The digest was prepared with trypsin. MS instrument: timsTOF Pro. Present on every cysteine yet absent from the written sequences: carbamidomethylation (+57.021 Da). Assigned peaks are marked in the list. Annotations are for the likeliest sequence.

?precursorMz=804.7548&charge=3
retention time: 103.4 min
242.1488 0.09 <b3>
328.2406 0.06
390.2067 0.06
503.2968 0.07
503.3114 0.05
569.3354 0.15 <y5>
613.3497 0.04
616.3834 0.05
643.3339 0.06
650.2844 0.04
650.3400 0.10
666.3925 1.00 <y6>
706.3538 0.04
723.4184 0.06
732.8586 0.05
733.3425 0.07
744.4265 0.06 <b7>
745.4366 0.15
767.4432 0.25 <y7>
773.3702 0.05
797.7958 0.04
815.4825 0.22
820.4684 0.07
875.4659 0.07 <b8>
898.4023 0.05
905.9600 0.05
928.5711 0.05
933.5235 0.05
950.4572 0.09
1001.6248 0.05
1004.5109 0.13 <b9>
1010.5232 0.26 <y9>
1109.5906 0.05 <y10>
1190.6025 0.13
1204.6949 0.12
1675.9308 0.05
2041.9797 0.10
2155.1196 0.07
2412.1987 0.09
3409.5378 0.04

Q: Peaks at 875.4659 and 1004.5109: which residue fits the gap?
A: Peak-to-peak difference 129.0450; matches glutamate (E), residue mass 129.0426.

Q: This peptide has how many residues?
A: Peptide length = 21 residues.

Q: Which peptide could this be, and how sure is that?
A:
#1 GLAIFELMEWIVNETPPSLPR (fairly confident, 90%)

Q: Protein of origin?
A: mitogen-activated protein kinase kinase (VCS650_LOCUS8262, A0A813YA89, Adineta steineri), residues 304 to 324; number of other genes with the same peptide: 4.

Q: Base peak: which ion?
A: It is y6 at m/z 666.3925: the last 6 residues (PPSLPR), charge 1+.

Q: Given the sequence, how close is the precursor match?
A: The error is -5.5 ppm relative to the theoretical m/z of 804.7592.

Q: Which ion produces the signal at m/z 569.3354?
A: The m/z 569.3354 peak is y5, meaning the last 5 residues (PSLPR), charge 1+.